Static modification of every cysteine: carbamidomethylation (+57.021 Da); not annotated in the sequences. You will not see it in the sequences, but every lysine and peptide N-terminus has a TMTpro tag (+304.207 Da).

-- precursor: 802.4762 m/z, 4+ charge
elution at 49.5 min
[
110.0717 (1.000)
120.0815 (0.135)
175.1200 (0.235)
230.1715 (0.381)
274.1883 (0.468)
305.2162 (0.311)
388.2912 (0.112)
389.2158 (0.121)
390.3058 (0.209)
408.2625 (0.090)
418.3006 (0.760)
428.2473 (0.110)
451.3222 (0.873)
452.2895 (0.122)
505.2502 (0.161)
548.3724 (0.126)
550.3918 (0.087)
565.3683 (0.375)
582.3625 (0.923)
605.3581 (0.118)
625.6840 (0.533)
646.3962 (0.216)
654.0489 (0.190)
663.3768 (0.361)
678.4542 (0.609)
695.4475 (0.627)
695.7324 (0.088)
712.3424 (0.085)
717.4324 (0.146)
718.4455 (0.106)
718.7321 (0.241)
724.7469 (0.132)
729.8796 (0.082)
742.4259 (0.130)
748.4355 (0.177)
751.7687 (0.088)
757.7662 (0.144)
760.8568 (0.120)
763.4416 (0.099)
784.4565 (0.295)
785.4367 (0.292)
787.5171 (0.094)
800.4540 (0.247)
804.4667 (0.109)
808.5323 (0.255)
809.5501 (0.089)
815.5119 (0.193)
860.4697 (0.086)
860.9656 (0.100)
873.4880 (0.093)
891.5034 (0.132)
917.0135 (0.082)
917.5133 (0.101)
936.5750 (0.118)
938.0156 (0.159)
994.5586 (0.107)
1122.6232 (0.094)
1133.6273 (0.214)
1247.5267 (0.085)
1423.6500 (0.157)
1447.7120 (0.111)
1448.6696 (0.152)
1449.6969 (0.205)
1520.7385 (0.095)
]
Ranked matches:
  LPMASSLEHGKDLPSVQLLMK (0.90)
Molecular formula: C125[13C]21H247N29[15N]6O39S2; Share of listed intensity explained: 54%; Bonds covered: 15 of 20; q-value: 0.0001; Source protein: Spectrin beta chain (Sptbn2, Q68FG2); Precursor neutral mass: 3205.876 Da; Stretches of unproven order: P2-M3, L7-E8, H9-D12
Peak annotations: 451.3222 [y1]; 582.3625 [y2]; 695.4475 [y3]; 808.5323 [y4]; 418.3006 [b1]; 646.3962 [b3]; 717.4324 [b4]; 804.4667 [b5]; 891.5034 [b6]; 1133.6273 [b8]; 938.0156 [b12(2+)]; 625.6840 [b12(3+)]; 994.5586 [b13(2+)]; 663.3768 [b13(3+)]; 695.7324 [b14(3+)]; 724.7469 [b15(3+)]; 757.7662 [b16(3+)]; 800.4540 [b17(3+)]; 873.4880 [b6-H2O]; 390.3058 [a1]; 605.3581 [int GKD]; 718.4455 [int GKDL]; 110.0717 [immonium H]; 305.2162 [whole tag]

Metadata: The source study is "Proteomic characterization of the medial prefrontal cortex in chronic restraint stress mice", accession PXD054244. Taxon: Mus musculus. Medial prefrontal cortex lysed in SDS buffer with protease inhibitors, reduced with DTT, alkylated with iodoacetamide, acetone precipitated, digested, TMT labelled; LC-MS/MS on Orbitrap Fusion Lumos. Cleavage enzyme: trypsin. MS/MS acquired on Orbitrap Fusion Lumos.